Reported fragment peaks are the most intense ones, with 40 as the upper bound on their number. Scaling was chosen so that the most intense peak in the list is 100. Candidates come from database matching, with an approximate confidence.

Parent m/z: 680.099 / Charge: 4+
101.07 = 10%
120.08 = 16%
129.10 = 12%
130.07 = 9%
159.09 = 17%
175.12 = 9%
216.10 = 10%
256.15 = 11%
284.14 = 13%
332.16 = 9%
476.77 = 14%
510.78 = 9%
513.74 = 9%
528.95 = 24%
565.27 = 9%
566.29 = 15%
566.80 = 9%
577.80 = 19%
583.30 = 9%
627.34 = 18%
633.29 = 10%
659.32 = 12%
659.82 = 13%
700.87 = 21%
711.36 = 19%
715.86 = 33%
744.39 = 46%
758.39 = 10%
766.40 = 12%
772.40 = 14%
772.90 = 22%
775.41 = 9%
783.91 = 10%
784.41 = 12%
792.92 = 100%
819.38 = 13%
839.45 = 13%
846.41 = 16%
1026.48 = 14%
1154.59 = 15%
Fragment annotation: 175.12 (y1 +R), 819.38 (y6), 659.32 (y10^2+), 715.86 (y11^2+ +I), 772.40 (y12^2+ +I), 846.41 (b7), 101.07 (imm. Q), 659.82 (y10^2+ M+1), 772.90 (y12^2+ M+1)
Best candidate: M[Oxidation]QIKAEEISQIIEQQIQHYESR
Confidence: good, 90%
Molecular formula: C116H189N33O40S
Backbone bonds with an ion: 6 of 21
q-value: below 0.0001
Protein match: ATP synthase subunit alpha (atpA, A0A4P6HP40)
Location: 1-22
Order not shown by the fragments: M1-E7, I8-Q10, E13-I16, Q17-S21

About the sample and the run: Label-free proteomics of sulfate-reducing bacteria grown on different alcohols as electron donors, with lactate as a non-alcohol control, to identify the alcohol dehydrogenases and aldehyde oxidoreductases used. Desulfofundulus kuznetsovii TPOSR was grown on methanol, ethanol, propanediols, butanol, pentanol and heptanol, with and without cobalt and vitamin B12. Desulfofundulus australicum and Solidesulfovibrio carbinolicus were grown on methanol, ethanol and lactate, in biological triplicates. Sample conditions: material: cells; genotype: wild type; treatment: electron donor: methanol; dose: 20 mM; medium: sulfate basal medium with cobalt and vitamin B12; time: mid-exponential phase. Cleavage enzyme: trypsin. Instrument = Orbitrap Exploris 480; fragmentation = HCD.